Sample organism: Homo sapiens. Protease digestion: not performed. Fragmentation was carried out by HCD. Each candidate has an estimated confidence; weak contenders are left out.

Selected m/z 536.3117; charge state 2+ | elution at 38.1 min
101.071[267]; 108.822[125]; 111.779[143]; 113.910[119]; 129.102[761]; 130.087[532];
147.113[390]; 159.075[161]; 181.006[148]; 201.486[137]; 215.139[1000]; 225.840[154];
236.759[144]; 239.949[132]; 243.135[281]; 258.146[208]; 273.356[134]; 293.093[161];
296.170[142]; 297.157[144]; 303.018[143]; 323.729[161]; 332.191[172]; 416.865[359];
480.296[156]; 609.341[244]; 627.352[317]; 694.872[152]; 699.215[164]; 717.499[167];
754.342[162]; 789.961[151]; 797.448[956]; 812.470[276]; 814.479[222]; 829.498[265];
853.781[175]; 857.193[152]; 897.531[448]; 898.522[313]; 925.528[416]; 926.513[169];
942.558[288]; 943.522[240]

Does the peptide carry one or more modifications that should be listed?
The answer is no.

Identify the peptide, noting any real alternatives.
#1 EIVREIGQK | 99%

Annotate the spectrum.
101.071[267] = imm. Q; 108.822[125] = ?; 111.779[143] = ?; 113.910[119] = ?; 129.102[761] = y1-H2O; 130.087[532] = y1-NH3;
147.113[390] = y1; 159.075[161] = ?; 181.006[148] = ?; 201.486[137] = ?; 215.139[1000] = a2; 225.840[154] = ?;
236.759[144] = ?; 239.949[132] = ?; 243.135[281] = b2; 258.146[208] = y2-NH3; 273.356[134] = ?; 293.093[161] = ?;
296.170[142] = ?; 297.157[144] = ?; 303.018[143] = ?; 323.729[161] = ?; 332.191[172] = y3; 416.865[359] = ?;
480.296[156] = b4-H2O; 609.341[244] = b5-H2O; 627.352[317] = b5; 694.872[152] = ?; 699.215[164] = ?; 717.499[167] = ?;
754.342[162] = ?; 789.961[151] = ?; 797.448[956] = b7; 812.470[276] = y7-NH3; 814.479[222] = ?; 829.498[265] = y7;
853.781[175] = ?; 857.193[152] = ?; 897.531[448] = ?; 898.522[313] = ?; 925.528[416] = b8; 926.513[169] = ?;
942.558[288] = y8; 943.522[240] = ?

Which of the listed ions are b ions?
b2, b5, b7 and b8.

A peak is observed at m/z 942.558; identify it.
The signal at m/z 942.558 is annotated y8: the last 8 residues (IVREIGQK), charge 1+.